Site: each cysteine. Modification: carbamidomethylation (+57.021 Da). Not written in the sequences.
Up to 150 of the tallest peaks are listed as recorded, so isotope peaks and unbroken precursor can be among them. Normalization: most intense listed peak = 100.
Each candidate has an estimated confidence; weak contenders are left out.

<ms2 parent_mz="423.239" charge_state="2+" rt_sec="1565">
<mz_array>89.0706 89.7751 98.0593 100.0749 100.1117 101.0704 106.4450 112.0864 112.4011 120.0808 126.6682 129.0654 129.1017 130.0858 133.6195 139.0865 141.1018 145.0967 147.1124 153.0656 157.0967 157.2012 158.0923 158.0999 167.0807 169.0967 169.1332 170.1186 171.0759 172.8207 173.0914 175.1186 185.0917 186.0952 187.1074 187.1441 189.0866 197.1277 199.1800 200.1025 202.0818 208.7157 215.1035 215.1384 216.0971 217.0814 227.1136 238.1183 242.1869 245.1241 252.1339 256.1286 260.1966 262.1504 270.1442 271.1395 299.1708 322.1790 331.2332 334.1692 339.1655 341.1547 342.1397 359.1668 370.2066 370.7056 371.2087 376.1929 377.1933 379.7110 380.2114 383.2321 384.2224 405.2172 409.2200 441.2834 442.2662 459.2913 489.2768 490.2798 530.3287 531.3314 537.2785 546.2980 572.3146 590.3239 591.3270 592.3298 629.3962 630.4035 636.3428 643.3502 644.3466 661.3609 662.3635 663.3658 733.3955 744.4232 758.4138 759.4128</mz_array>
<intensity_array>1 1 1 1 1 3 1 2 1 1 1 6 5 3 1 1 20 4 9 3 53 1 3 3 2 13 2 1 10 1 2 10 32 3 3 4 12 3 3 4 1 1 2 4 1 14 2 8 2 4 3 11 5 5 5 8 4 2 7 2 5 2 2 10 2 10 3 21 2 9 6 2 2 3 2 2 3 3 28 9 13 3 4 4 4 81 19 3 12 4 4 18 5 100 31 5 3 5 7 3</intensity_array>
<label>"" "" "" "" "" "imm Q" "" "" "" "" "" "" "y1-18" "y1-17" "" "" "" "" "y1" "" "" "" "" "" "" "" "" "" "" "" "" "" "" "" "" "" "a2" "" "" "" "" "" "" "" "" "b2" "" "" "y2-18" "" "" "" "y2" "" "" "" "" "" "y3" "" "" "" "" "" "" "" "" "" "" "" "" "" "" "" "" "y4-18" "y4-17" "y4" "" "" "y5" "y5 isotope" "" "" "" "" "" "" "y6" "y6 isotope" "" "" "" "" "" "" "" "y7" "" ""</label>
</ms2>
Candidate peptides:
1) TDVAQALK: 90%
Modifications: none
Elemental formula: C36H64N10O13
Intensity explained: 13%
Cleavages seen: 7 of 7
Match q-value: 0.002
From protein: VWFA domain-containing protein (Fjoh_0716, A5FM24)
Location: 159-166
Observed mass: 844.463 Da
Another precursor seems to contribute: IPVQYAR (2+), giving y1 175.12, y3 409.22, y4 537.28, y5 636.34, y6 733.40

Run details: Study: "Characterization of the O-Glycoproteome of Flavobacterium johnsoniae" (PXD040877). Species: Flavobacterium johnsoniae UW101. Recorded for this sample: strain: UW101; extract: SDS-PAGE gel bands, trypsin digest. Proteolysis was carried out with trypsin. Spectrometer: Orbitrap Fusion Lumos.